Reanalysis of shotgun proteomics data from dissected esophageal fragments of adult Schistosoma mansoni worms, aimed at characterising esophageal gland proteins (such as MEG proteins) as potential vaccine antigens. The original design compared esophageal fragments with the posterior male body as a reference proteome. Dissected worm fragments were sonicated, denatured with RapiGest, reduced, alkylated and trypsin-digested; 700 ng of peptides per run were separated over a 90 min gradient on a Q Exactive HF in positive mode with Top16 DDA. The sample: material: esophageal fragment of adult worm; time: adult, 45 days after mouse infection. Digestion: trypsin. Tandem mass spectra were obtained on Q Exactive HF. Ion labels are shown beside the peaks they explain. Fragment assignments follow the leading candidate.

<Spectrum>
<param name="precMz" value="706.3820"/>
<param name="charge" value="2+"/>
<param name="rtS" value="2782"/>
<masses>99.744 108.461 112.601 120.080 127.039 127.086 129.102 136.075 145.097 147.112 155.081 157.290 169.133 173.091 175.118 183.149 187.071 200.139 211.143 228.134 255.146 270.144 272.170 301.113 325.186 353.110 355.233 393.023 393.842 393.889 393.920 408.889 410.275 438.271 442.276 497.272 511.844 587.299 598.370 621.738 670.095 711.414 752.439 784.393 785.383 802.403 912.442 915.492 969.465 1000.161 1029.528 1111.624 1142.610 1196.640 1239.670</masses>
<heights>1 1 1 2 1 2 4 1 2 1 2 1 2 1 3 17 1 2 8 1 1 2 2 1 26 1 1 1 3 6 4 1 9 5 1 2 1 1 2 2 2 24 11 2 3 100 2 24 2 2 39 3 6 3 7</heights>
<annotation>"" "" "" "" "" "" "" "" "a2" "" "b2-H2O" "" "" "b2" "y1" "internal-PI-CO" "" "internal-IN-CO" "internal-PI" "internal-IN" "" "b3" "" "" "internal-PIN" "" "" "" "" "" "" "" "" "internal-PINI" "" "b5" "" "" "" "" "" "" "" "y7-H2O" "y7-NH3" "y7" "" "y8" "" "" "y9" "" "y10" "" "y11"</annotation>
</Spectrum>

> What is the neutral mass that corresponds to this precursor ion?
1410.749 Da, found by subtracting 1.00728 from the m/z and multiplying the difference by 2.

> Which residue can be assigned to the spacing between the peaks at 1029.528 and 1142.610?
The distance between the peaks is 113.082, which fits the residue mass of leucine or isoleucine (L/I), 113.084.

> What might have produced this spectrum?
TAPINIPSENLSR
Confidence: 0.99

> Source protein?
Integrin (A0A5K4F4I2), residues 1037 to 1049 (other genes whose proteins hold it: 1).

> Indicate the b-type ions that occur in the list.
b2, b3 and b5.

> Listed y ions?
y1, y7, y8, y9, y10 and y11.

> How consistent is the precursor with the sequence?
The m/z should be 706.3806 in theory, so the error is +1.9 ppm.